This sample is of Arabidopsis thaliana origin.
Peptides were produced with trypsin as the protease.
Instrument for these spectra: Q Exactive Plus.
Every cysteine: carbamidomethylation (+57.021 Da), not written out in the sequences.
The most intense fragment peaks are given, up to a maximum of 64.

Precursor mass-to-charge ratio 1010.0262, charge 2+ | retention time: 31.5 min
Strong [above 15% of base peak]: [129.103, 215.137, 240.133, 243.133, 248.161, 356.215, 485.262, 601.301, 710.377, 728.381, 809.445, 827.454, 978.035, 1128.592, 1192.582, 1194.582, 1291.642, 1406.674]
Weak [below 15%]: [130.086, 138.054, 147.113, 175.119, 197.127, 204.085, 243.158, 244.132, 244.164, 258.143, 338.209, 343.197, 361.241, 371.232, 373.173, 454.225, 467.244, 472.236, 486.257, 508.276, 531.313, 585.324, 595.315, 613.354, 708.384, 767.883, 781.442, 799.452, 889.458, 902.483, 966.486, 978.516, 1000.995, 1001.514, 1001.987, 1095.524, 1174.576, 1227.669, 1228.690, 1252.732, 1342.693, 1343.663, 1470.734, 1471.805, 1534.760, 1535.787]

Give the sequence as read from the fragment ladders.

The precursor's neutral mass is 2018.038 Da, given m/z 1010.0262 and charge 2+.

y series, C-terminal end first, starting from the mass of water plus a proton (19.018):
y1 147.113: +128.095 = K
y2 248.161: +101.048 = T
y3 361.241: +113.080 = L/I
y4 508.276: +147.035 = M(+15.99)
y5 595.315: +87.039 = S
y6 708.384: +113.069 = L/I
y ion 966.486: +258.102 = perhaps E + E
y ion 1095.524: +129.038 = E
y ion 1192.582: +97.058 = P
y ion 1291.642: +99.060 = V
y ion 1406.674: +115.032 = D
y ion 1534.760: +128.086 = K
Whole peptide (MH+) minus the last y ion: 484.29 = a gap (residues unknown)

In the b series, reading runs from the N-terminus and begins at a proton (1.007):
b2 243.133: +242.126 = maybe E + L/I, or K + N; order not shown
b3 356.215: +113.082 = L/I
b4 485.262: +129.047 = E
b5 613.354: +128.092 = K
b6 728.381: +115.027 = D
b7 827.454: +99.073 = V

Sequence with mass gaps: (242.126 Da)LEKDVPE(258.102 Da)LSM(+15.99)LTK. L is written for L/I.

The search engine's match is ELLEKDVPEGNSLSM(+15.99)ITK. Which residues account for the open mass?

242.126 Da is EL, whose residues add up to 242.127.
258.102 Da is GNS, whose residues add up to 258.096.
Whole peptide: calculated 2018.024 Da, measured 2018.038.

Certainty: 0.99
Assigned peaks:
1192.582  y11
827.454  b7
243.133  b2
728.381  b6
129.103  y1-H2O
710.377  b6-H2O
240.133  int. EK-H2O
215.137  a2
809.445  b7-H2O
248.161  y2
1406.674  y13
356.215  b3
485.262  b4
1291.642  y12
338.209  b3-H2O
147.113  y1
799.452  a7
595.315  y5
966.486  y9
343.197  int. KDV
1001.514  p-NH3++
258.143  int. EK
361.241  y3
1534.760  y14
1174.576  y11-H2O
767.883  y14++
508.276  y4
130.086  y1-NH3
613.354  b5
531.313  y5-CH4SO
472.236  int. EKDV
902.483  y9-CH4SO
1000.995  p-H2O++
1095.524  y10
467.244  b4-H2O
708.384  y6
197.127  int. VP